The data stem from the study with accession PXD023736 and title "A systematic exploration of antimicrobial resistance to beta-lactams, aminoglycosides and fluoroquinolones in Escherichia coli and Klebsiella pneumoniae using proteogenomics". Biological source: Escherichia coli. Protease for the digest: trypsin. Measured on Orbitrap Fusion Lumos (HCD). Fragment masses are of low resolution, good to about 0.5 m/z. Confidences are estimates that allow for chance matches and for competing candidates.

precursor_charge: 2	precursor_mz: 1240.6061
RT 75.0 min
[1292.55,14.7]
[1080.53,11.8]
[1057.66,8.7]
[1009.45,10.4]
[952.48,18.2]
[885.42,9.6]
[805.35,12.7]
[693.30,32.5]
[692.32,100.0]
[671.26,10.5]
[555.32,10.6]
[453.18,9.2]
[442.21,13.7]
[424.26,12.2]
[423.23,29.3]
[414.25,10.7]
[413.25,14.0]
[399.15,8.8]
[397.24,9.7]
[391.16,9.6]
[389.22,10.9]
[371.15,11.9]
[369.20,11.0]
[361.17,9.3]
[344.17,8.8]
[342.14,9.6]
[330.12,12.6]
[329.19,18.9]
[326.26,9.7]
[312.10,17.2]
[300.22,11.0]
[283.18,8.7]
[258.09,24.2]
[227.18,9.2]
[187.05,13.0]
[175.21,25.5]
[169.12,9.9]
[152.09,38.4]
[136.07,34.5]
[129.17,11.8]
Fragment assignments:
175.21: y1 +R
423.23: y3 +FT
692.32: y6 +PGD
805.35: y7 +I
952.48: y8 +F
1080.53: y9 +Q
187.05: b2 +AD
258.09: b3 +A
329.19: b4 +A
442.21: b5 +L
555.32: b6 +L
169.12: b2-H2O
312.10: b4-NH3
693.30: y6 isotope
Proposed peptide: ADAALLDEM(ox)INNIQFIPGDFTR
P(correct): 99%
Could also be: nothing close
Modifications: oxidation on M9 | Calculated monoisotopic mass: 2479.2053 Da | Cleavages seen: 11 of 21 | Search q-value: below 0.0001